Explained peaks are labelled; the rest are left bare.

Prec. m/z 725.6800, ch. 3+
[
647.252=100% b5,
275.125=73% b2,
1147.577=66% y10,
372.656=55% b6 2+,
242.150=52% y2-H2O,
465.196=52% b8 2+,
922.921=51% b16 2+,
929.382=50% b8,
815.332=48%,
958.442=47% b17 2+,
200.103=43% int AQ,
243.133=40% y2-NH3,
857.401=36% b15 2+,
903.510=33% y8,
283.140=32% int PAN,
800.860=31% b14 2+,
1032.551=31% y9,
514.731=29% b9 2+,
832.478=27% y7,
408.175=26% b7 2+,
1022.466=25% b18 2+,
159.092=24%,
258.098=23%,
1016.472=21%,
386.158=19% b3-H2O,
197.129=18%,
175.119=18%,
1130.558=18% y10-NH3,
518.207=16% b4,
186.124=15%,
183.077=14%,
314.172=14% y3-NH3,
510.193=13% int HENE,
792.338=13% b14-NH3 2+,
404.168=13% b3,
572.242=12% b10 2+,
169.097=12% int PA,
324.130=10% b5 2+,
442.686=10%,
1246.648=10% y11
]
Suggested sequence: HHENEPANVDEATRLMAQL
Confidence: 99%
Modifications: none
Formula: C90H143N29O32S
Matched intensity: 85%
Backbone bonds with an ion: 16 of 18
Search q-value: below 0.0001
Protein's organism: Mus musculus
Measured neutral mass: 2174.018 Da
Stretches of unproven order: T13-R14

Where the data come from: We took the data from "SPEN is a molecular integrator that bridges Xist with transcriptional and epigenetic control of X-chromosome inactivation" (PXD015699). Origin (species): Mus musculus. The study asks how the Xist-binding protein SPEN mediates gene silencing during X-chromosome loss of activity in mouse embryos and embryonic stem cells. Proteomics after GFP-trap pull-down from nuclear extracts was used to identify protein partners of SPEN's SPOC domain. Sample details: material: nuclear extract; extract: GFP-trap immunoprecipitate. Proteolytic enzyme: trypsin. For these measurements the instrument was Q Exactive HF-X and fragmentation was done by HCD.